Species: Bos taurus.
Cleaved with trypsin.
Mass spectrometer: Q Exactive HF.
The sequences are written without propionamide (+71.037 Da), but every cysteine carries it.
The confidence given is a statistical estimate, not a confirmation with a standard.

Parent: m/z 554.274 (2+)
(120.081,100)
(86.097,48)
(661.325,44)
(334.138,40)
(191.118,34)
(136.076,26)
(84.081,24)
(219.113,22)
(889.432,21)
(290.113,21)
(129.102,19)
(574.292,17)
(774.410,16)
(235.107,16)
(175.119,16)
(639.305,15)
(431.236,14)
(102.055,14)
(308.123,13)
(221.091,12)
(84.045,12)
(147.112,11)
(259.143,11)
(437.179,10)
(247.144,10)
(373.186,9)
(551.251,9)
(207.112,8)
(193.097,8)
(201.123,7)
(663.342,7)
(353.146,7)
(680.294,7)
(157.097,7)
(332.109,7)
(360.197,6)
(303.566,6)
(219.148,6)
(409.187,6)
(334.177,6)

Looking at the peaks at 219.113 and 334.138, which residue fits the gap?
Taking the difference yields 115.025, in agreement with aspartate (D), residue mass 115.027.

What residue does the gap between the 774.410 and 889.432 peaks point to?
Observed 115.022, residue mass 115.027, matched to aspartate (D).

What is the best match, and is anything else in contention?
FADLSE[Methyl]AANR
Estimated confidence: fairly high, 90%
Not ruled out: n/a

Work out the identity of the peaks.
imm F 120.08
imm L/I 86.10
y6 661.33
b3 334.14
a2 191.12
b2 219.11
y8 889.43
y5 574.29
y7 774.41
y1 175.12
y4 431.24
internal LS 201.12
y3 360.20

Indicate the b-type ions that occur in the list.
b2 and b3.